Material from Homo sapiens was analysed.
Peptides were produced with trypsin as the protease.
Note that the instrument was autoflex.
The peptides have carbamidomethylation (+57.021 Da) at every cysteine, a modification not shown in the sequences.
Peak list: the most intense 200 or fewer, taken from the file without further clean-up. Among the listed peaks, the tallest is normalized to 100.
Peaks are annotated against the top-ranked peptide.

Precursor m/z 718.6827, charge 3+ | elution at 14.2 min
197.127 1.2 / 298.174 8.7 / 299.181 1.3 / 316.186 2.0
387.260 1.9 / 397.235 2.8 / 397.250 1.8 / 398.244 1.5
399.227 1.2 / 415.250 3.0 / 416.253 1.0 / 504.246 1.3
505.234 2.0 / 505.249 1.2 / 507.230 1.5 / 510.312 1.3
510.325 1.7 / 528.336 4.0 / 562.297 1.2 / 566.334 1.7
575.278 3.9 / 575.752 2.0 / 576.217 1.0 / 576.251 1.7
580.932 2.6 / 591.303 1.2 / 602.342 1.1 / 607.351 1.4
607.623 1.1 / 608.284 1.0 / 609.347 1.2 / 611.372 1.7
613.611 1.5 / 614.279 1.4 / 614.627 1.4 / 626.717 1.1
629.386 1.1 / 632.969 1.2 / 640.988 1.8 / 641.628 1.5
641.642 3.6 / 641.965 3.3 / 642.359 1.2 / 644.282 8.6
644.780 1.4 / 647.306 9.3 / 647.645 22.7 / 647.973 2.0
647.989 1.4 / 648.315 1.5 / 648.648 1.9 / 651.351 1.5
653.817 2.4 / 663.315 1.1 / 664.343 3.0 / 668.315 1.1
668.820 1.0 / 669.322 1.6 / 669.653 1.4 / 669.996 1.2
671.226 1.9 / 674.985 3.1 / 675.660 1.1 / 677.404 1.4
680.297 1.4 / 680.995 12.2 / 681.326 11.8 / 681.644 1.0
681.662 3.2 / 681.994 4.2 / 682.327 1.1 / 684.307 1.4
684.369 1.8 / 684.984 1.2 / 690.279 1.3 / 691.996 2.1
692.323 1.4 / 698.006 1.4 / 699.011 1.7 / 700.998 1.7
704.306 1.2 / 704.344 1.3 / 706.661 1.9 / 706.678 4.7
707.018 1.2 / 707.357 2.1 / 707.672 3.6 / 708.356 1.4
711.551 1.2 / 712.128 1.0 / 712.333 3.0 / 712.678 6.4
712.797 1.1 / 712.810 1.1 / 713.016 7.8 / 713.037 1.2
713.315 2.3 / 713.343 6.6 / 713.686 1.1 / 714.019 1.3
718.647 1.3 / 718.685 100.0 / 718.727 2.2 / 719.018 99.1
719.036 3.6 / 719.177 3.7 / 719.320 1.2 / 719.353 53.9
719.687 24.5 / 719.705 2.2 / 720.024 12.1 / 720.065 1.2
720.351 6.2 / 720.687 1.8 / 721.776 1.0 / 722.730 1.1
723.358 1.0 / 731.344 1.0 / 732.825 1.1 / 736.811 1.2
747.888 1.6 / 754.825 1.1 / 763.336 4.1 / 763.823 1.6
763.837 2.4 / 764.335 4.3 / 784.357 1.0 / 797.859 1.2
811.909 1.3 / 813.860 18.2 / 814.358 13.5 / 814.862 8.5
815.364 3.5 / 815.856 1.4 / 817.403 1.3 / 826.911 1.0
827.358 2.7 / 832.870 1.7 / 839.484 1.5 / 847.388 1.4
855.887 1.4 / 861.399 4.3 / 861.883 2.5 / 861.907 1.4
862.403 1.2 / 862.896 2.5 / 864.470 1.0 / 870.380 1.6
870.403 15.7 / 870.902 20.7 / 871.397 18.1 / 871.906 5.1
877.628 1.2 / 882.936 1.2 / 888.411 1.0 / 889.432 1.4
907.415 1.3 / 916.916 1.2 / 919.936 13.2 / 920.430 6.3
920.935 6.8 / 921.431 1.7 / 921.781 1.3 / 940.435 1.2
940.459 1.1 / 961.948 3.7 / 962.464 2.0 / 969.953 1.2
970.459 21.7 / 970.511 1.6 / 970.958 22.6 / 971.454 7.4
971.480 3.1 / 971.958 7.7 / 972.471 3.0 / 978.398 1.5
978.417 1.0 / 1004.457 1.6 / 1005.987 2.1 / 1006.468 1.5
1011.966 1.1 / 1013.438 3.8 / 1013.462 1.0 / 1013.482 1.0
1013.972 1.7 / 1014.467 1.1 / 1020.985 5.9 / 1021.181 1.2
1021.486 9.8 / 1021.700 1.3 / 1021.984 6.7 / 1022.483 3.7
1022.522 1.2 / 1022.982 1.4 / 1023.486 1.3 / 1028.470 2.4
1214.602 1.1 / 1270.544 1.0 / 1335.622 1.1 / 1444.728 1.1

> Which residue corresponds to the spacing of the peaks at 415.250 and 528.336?
Observed 113.086, residue mass 113.084, matched to leucine or isoleucine (L/I).

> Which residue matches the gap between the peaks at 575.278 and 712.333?
The difference is 137.055, which corresponds to histidine (H), residue mass 137.059.

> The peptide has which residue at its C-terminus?
K, lysine.

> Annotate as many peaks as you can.
- 504.246: y(5)
- 575.278: y(6) +A
- 712.333: y(7) +H
- 827.358: y(8) +D
- 1013.438: y(9) +W
- 507.230: y(9)^2
- 575.752: y(10)^2 +H
- 644.282: y(11)^2 +H
- 712.810: y(12)^2 +H
- 763.336: y(13)^2 +T
- 813.860: y(14)^2 +T
- 870.403: y(15)^2 +L
- 919.936: y(16)^2 +V
- 970.459: y(17)^2 +T
- 647.306: y(17)^3
- 1020.985: y(18)^2 +T
- 680.995: y(18)^3
- 316.186: b(3) +LTT
- 415.250: b(4) +V
- 528.336: b(5) +L
- 629.386: b(6) +T
- 664.343: b(11)^2
- 882.936: b(16)^2
- 1004.457: b(18)^2 +NE
- 1270.544: y(11)-17
- 704.306: y(12)-17^2
- 754.825: y(13)-17^2
- 861.399: y(15)-18^2
- 861.883: y(15)-17^2
- 961.948: y(17)-17^2
- 1011.966: y(18)-18^2
- 197.127: b(2)-18
- 298.174: b(3)-18
- 397.250: b(4)-18
- 510.325: b(5)-18
- 611.372: b(6)-18
- 562.297: b(10)-18^2
- 387.260: a(4)
- 712.678: precursor-18^3
- 718.685: precursor^3
- 299.181: b(3)-18+i
- 416.253: b(4)+i
- 576.251: y(10)^2+i
- 644.780: y(11)^2+i
- 681.326: y(18)^3+i
- 681.662: y(18)^3+2i
- 681.994: y(18)^3+3i
- 713.016: precursor-18^3+i
- 719.018: precursor^3+i
- 763.837: y(13)^2+i
- 764.335: y(13)^2+2i
- 814.358: y(14)^2+i
- 814.862: y(14)^2+2i
- 815.364: y(14)^2+3i
- 861.907: y(15)-18^2+i
- 862.403: y(15)-18^2+2i
- 870.902: y(15)^2+i
- 871.397: y(15)^2+2i
- 871.906: y(15)^2+3i
- 920.430: y(16)^2+i
- 920.935: y(16)^2+2i
- 921.431: y(16)^2+3i
- 970.958: y(17)^2+i
- 971.454: y(17)^2+2i
- 971.958: y(17)^2+3i
- 1021.486: y(18)^2+i
- 1021.984: y(18)^2+2i
- 1022.483: y(18)^2+3i

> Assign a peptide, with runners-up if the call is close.
1) LTTVLTTHHHWDHAGGNEK - 99%